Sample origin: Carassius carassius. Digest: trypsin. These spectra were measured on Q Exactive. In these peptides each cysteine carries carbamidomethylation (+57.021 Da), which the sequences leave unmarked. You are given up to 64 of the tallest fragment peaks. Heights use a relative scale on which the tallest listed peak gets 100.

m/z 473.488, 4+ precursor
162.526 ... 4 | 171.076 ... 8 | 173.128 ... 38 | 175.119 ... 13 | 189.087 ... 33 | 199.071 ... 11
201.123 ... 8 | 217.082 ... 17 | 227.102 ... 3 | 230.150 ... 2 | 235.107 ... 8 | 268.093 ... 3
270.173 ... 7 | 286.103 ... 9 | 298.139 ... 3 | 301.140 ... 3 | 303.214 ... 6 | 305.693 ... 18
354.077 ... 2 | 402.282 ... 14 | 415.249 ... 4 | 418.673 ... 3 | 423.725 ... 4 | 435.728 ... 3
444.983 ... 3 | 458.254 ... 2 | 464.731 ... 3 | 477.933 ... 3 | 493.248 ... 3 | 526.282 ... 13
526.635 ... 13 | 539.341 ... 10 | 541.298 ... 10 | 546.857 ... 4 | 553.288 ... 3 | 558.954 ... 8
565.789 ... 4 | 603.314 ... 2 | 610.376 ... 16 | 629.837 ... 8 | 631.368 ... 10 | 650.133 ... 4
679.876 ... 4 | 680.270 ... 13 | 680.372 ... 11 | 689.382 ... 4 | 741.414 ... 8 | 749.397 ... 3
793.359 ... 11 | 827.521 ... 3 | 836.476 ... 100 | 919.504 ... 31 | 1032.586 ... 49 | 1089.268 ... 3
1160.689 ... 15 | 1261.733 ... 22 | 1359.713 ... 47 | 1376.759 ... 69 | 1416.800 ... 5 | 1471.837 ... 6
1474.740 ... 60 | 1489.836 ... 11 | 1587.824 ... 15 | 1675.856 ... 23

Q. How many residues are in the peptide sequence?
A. The peptide is 16 residues long.

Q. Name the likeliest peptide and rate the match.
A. DTSLDTKLT(+79.97)PEAHVKR
Posterior probability: 0.99

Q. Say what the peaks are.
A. internal SL-CO at 173.128; y1 at 175.119; a2 at 189.087; b2-H2O at 199.071; internal SL at 201.123; b2 at 217.082; internal PE at 227.102; internal TK at 230.150; y4++ at 270.173; b3-H2O at 286.103; internal PEA at 298.139; y2 at 303.214; y5++ at 305.693; y3 at 402.282; y4 at 539.341; y14+++ at 558.954; y9++ at 565.789; y5 at 610.376; y10++ at 629.837; y11-H3PO4++ at 631.368; y7 at 836.476; y8-H3PO4 at 919.504; y9-H3PO4 at 1032.586; y10-H3PO4 at 1160.689; y11-H3PO4 at 1261.733; y11 at 1359.713; y12-H3PO4 at 1376.759; y12 at 1474.740; y13-H3PO4 at 1489.836; y13 at 1587.824

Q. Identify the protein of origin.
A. Glial fibrillary acidic protein (gfap, P48677, Carassius auratus), residues 324 to 339; it is shared, with other genes numbering 2.

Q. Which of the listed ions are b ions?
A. b2.